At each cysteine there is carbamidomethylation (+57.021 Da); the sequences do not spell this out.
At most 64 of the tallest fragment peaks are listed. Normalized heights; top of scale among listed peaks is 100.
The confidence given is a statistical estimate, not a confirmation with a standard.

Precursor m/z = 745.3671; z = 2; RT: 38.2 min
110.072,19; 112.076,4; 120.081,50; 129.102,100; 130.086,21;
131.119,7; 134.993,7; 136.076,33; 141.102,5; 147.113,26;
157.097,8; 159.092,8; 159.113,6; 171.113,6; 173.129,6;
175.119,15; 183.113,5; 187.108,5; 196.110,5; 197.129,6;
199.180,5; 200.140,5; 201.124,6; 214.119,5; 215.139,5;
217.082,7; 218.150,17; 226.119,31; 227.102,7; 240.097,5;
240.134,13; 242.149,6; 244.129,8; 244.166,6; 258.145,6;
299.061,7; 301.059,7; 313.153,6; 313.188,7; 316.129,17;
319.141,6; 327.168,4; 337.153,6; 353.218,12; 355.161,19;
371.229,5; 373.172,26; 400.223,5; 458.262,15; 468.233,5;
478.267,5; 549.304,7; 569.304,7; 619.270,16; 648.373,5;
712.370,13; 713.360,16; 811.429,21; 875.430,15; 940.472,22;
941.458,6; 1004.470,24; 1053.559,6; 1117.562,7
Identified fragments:
m/z 147.113: y(1)
m/z 218.150: y(2)
m/z 478.267: y(4)
m/z 549.304: y(5)
m/z 712.370: y(6)
m/z 875.430: y(7)
m/z 1004.470: y(8)
m/z 1117.562: y(9)
m/z 157.097: b(1)
m/z 244.129: b(2)
m/z 373.172: b(3)
m/z 130.086: y(1)-NH3
m/z 200.140: y(2)-H2O
m/z 201.124: y(2)-NH3
m/z 648.373: y(6)-CH4SO
m/z 811.429: y(7)-CH4SO
m/z 940.472: y(8)-CH4SO
m/z 1053.559: y(9)-CH4SO
m/z 226.119: b(2)-H2O
m/z 227.102: b(2)-NH3
m/z 355.161: b(3)-H2O
m/z 129.102: a(1)
m/z 217.082: internal SE
m/z 136.076: imm Y
Candidate peptides: {"(fo)-KSEIEYYAM(ox)LAK": 0.80, "K(fo)SEIEYYAM(ox)LAK": 0.05}
The site of the modification is ambiguous.
Precursor neutral mass: 1488.720 Da

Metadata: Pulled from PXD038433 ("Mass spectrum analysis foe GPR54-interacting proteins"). The sample originates from Mus musculus. The peptides come from proteins digested with trypsin. Recorded with HCD fragmentation (instrument: Q Exactive).